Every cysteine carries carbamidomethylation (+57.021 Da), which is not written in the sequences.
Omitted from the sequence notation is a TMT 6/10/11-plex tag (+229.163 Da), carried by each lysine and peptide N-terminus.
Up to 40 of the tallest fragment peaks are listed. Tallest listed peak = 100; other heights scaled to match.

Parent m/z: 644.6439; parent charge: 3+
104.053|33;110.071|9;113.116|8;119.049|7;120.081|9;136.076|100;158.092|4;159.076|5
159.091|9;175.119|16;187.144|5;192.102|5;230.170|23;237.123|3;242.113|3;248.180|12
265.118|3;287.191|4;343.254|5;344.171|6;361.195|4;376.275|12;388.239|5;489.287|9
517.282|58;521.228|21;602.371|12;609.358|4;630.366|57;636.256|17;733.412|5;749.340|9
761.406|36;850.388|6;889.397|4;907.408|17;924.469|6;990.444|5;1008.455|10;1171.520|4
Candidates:
1. GTEIMYTGTIDCWR (confidence 99%)
Modifications: only the fixed ones; Elemental formula: C81[13C]4H131N20[15N]O26S2; Monoisotopic mass: 1930.9120 Da; Bonds covered: 13 of 13; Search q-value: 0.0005; Protein match: ADP/ATP translocase (SLC25A5, I3J3U8); Location: 246-259; Species: Oreochromis niloticus; Precursor neutral mass: 1930.910 Da
Peak labels: 104.053: immonium M | 136.076: immonium Y | 158.092: y1-NH3 | 159.076: int TG | 159.091: immonium W | 175.119: y1 | 230.170: cleaved tag | 237.123: int YT-CO | 265.118: int YT | 287.191: b1 | 344.171: y2-NH3 | 361.195: y2 | 388.239: b2 | 489.287: a3 | 517.282: b3 | 521.228: y3 | 602.371: a4 | 630.366: b4 | 636.256: y4 | 733.412: a5 | 749.340: y5 | 761.406: b5 | 850.388: y6 | 889.397: y7-H2O | 907.408: y7 | 924.469: b6 | 990.444: y8-H2O | 1008.455: y8 | 1171.520: y9

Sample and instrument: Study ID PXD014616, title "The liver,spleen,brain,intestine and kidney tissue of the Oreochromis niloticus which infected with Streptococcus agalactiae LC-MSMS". In terms of species, the sample is from Oreochromis niloticus niloticus. Tissue lysis in urea/SDS, reduction, alkylation, trypsin digestion, TMT labelling, pooling, high-pH reversed-phase fractionation, then nanoLC C18 with Q Exactive MS/MS (m/z 350-1300). Sample details: fraction: 10. The protease used was trypsin. Instrument = Q Exactive; fragmentation = HCD.